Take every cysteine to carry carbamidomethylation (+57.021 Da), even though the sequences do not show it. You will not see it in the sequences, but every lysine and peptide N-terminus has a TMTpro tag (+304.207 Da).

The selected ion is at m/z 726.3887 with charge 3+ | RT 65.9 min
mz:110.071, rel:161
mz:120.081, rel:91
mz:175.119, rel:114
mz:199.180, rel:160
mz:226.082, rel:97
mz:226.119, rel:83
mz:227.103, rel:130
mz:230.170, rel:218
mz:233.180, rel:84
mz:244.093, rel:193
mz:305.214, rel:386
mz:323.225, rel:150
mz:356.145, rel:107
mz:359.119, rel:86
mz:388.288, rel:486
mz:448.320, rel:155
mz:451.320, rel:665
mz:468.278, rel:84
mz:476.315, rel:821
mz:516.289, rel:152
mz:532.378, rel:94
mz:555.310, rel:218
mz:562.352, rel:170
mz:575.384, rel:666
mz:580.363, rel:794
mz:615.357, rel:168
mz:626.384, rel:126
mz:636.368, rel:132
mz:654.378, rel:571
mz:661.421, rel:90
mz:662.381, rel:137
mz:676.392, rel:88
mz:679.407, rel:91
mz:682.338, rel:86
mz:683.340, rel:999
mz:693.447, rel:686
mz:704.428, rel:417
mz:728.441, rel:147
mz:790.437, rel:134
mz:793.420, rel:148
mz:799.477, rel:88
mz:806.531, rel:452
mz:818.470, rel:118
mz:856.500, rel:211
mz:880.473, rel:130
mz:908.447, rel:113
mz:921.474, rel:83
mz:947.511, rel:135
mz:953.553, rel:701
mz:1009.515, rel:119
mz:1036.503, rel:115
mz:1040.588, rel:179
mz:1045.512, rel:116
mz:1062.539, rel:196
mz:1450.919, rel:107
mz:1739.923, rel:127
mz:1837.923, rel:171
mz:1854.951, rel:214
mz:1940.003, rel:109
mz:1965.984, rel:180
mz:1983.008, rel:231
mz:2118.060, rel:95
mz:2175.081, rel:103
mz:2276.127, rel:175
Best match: YSVPEEQSPGALVGNVAR
Match confidence: secure
Calculated monoisotopic mass: 2176.1449 Da
Bond coverage: 13 of 17
Protein match: Cadherin-related neuronal receptor c2 (Pcdhac2, Q767H7)
Observed mass: 2176.144 Da
Order not fixed by the main ion series: P4-E5, G14-A17
Fragment annotation:
mz:110.071, rel:161, assignment:n/a
mz:120.081, rel:91, assignment:n/a
mz:175.119, rel:114, assignment:y(1)
mz:199.180, rel:160, assignment:n/a
mz:226.082, rel:97, assignment:n/a
mz:226.119, rel:83, assignment:int PGA
mz:227.103, rel:130, assignment:n/a
mz:230.170, rel:218, assignment:n/a
mz:233.180, rel:84, assignment:n/a
mz:244.093, rel:193, assignment:n/a
mz:305.214, rel:386, assignment:cleaved tag
mz:323.225, rel:150, assignment:n/a
mz:356.145, rel:107, assignment:int PEE
mz:359.119, rel:86, assignment:n/a
mz:388.288, rel:486, assignment:n/a
mz:448.320, rel:155, assignment:n/a
mz:451.320, rel:665, assignment:n/a
mz:468.278, rel:84, assignment:b(1)
mz:476.315, rel:821, assignment:n/a
mz:516.289, rel:152, assignment:y(5)
mz:532.378, rel:94, assignment:n/a
mz:555.310, rel:218, assignment:b(2)
mz:562.352, rel:170, assignment:n/a
mz:575.384, rel:666, assignment:n/a
mz:580.363, rel:794, assignment:n/a
mz:615.357, rel:168, assignment:y(6)
mz:626.384, rel:126, assignment:a(3)
mz:636.368, rel:132, assignment:b(3)-18
mz:654.378, rel:571, assignment:b(3)
mz:661.421, rel:90, assignment:n/a
mz:662.381, rel:137, assignment:n/a
mz:676.392, rel:88, assignment:n/a
mz:679.407, rel:91, assignment:n/a
mz:682.338, rel:86, assignment:n/a
mz:683.340, rel:999, assignment:n/a
mz:693.447, rel:686, assignment:n/a
mz:704.428, rel:417, assignment:n/a
mz:728.441, rel:147, assignment:y(7)
mz:790.437, rel:134, assignment:n/a
mz:793.420, rel:148, assignment:n/a
mz:799.477, rel:88, assignment:y(8)
mz:806.531, rel:452, assignment:n/a
mz:818.470, rel:118, assignment:n/a
mz:856.500, rel:211, assignment:y(9)
mz:880.473, rel:130, assignment:b(5)
mz:908.447, rel:113, assignment:n/a
mz:921.474, rel:83, assignment:n/a
mz:947.511, rel:135, assignment:n/a
mz:953.553, rel:701, assignment:y(10)
mz:1009.515, rel:119, assignment:b(6)
mz:1036.503, rel:115, assignment:n/a
mz:1040.588, rel:179, assignment:y(11)
mz:1045.512, rel:116, assignment:n/a
mz:1062.539, rel:196, assignment:n/a
mz:1450.919, rel:107, assignment:n/a
mz:1739.923, rel:127, assignment:n/a
mz:1837.923, rel:171, assignment:n/a
mz:1854.951, rel:214, assignment:n/a
mz:1940.003, rel:109, assignment:n/a
mz:1965.984, rel:180, assignment:n/a
mz:1983.008, rel:231, assignment:n/a
mz:2118.060, rel:95, assignment:n/a
mz:2175.081, rel:103, assignment:n/a
mz:2276.127, rel:175, assignment:n/a

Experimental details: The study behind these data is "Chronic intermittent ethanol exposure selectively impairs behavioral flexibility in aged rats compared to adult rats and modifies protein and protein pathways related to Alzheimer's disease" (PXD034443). The biological material was derived from Rattus norvegicus. Recorded for this sample: material: hippocampus; time: young adult (8 weeks old at start); tmt mix: ethanol gavage and water gavage rats; fraction: 20. Proteolysis: trypsin. The mass spectrometer used for acquisition was Q Exactive HF.